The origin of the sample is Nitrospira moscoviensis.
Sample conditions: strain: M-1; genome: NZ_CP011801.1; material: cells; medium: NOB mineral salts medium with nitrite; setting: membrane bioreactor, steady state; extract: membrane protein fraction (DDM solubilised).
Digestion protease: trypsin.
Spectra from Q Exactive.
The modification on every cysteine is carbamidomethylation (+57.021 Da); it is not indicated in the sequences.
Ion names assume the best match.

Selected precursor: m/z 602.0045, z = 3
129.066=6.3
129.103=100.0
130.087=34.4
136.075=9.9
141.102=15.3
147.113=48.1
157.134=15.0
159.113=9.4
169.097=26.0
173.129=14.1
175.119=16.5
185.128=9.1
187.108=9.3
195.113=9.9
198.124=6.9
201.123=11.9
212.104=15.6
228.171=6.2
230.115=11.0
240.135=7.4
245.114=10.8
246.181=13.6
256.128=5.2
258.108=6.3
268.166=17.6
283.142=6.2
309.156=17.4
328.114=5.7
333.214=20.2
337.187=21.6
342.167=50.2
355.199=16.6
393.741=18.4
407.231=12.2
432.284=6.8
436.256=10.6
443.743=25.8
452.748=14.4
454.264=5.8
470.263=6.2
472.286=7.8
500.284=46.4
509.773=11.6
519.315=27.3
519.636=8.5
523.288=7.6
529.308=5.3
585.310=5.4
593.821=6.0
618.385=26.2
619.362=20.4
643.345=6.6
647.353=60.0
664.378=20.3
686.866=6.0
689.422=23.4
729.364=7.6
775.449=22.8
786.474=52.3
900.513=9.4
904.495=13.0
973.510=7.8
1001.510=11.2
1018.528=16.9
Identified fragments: 129.10 -> y1-H2O, 130.09 -> y1-NH3, 141.10 -> PA-CO internal, 147.11 -> y1, 159.11 -> VS-CO internal, 169.10 -> PA internal, 187.11 -> VS internal, 212.10 -> NP internal, 228.17 -> y2-H2O, 246.18 -> y2, 268.17 -> PAV internal, 283.14 -> NPA internal, 333.21 -> y3, 355.20 -> PAVS internal, 393.74 -> y8(2+), 432.28 -> y4, 443.74 -> b7-H2O(2+), 452.75 -> b7(2+), 454.26 -> PAVSV internal, 472.29 -> a4, 500.28 -> b4, 509.77 -> b8(2+), 519.32 -> y5, 585.31 -> b10-NH3(2+), 593.82 -> b10(2+), 618.39 -> y6, 619.36 -> a5, 643.35 -> b11(2+), 647.35 -> b5, 686.87 -> b12(2+), 689.42 -> y7, 775.45 -> b6, 786.47 -> y8, 900.51 -> y9, 904.50 -> b7, 1001.51 -> b8-NH3, 1018.53 -> b8
Proposed peptide: RLTEFKENPAVSVSVK
Posterior probability: 0.99
Also possible: none in contention
PTMs: none | Bonds covered: 12 of 15 | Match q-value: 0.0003 | Protein: Uncharacterized protein (NITMOv2_3415, A0A0K2GGR2) | Residues: 108-123 | Observed mass: 1802.992 Da | Residues whose order the peaks leave open: R1-E4